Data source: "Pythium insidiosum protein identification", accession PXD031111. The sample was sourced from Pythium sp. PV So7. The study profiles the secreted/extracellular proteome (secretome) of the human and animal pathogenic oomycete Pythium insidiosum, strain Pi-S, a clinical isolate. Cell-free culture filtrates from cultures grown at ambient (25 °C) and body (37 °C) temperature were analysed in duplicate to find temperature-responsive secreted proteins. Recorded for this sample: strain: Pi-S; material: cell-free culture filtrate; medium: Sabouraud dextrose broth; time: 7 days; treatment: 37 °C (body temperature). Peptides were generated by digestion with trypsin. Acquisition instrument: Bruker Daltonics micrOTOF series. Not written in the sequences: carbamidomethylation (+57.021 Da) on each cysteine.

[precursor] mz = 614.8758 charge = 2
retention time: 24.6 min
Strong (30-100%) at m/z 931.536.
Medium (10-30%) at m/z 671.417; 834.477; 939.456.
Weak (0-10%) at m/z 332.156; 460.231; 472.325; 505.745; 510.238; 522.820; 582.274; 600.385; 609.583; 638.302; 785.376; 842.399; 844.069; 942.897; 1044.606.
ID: ALLPYAQALLR
P(correct): 99%
Formula: C58H97N15O14
Calculated mass: 1227.7339 Da
Precursor mass error: +2.5 ppm
Intensity explained: 79%
Bonds covered: 6 of 10
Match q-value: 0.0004
Protein: Glucose-6-phosphate isomerase (P43SY_000004, A0AAD5LV99)
Position in protein: 343-353
Observed mass: 1227.737 Da
Labelled peaks:
y4	472.325
y9²⁺	522.820
y5	600.385
y6	671.417
y7	834.477
y8	931.536
y9	1044.606